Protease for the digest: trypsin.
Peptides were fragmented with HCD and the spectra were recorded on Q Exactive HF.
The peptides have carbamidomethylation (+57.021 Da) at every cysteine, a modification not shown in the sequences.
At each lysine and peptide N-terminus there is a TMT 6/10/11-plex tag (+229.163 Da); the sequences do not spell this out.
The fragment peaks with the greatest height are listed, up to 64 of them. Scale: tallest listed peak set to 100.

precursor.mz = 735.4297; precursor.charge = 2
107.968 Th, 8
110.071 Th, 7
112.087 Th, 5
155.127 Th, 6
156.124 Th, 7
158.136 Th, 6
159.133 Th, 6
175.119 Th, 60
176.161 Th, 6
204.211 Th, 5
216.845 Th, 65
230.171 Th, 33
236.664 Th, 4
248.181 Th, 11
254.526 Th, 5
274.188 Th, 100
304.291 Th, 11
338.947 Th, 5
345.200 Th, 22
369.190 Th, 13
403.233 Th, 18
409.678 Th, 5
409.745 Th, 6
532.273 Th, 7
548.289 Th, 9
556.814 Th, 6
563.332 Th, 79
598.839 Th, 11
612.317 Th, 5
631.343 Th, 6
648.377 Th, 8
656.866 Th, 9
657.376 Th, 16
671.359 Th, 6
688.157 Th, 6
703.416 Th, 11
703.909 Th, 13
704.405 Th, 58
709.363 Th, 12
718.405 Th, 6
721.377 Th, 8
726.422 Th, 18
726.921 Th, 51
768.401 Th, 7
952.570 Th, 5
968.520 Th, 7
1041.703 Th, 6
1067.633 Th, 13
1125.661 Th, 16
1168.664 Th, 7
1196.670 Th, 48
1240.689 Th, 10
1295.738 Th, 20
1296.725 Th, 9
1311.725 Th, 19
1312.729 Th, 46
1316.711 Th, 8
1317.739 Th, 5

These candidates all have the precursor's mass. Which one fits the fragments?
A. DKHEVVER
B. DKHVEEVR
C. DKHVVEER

B

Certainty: 99%
What each peak is: 175.119 is y1; 274.188 is y2; 403.233 is y3; 532.273 is y4; 631.343 is y5; 768.401 is y6; 1125.661 is y7; 563.332 is y7++; 345.200 is b1; 1067.633 is b5; 1196.670 is b6; 598.839 is b6++; 1295.738 is b7; 648.377 is b7++; 726.422 is parent-H2O++; 726.921 is parent-NH3++; 110.071 is immonium H; 112.087 is immonium R-NH3; 230.171 is tag ion